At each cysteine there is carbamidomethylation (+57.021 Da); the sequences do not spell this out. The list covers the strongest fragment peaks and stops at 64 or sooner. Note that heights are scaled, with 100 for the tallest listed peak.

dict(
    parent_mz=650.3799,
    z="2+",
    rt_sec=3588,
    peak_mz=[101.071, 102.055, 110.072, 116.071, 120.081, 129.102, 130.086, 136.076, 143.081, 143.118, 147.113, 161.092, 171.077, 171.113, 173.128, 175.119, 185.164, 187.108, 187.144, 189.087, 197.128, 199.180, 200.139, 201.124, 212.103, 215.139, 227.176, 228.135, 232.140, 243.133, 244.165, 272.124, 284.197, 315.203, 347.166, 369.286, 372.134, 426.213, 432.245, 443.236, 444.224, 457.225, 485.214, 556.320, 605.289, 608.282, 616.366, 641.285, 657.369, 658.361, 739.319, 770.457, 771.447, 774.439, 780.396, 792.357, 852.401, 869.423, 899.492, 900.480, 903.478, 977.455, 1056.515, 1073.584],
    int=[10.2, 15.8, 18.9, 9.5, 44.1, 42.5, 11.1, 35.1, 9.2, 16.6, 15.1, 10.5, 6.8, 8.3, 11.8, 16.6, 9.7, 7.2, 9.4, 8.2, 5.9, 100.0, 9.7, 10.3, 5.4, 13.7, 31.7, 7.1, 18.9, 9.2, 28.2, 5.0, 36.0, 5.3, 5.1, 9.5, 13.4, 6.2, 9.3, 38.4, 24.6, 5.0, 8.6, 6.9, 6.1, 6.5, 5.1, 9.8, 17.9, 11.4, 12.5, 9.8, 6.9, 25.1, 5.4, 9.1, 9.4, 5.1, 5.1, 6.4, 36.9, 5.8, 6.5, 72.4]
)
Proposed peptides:
#1 IIGIEGTAISTPK: 0.99
Modified residues: none | Mass error: +0.5 ppm | Intensity explained: 56% | Bonds covered: 8 of 12 | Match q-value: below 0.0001 | Protein: Apolipophorins (100120378, A0A7M7G5E8) | Taxon: Nasonia vitripennis
Ions assigned:
147.113 → y1
244.165 → y2
432.245 → y4
616.366 → y6
774.439 → y8
903.478 → y9
1073.584 → y11
227.176 → b2
284.197 → b3
129.102 → y1-H2O
130.086 → y1-NH3
443.236 → y9-H2O^2
199.180 → a2
143.118 → int IG-CO
161.092 → int ST-CO
171.077 → int ST-H2O
171.113 → int IG
173.128 → int IS-CO
189.087 → int ST
201.124 → int IS
215.139 → int IE-CO
243.133 → int IE
102.055 → imm E

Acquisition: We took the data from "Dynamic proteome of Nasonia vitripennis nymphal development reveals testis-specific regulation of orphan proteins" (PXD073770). Sampled organism(s): Nasonia vitripennis. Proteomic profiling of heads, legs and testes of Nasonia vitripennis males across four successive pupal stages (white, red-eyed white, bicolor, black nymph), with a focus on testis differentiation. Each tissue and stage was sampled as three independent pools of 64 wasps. The peptides come from proteins digested with trypsin. The mass spectrometer used for acquisition was Q Exactive HF.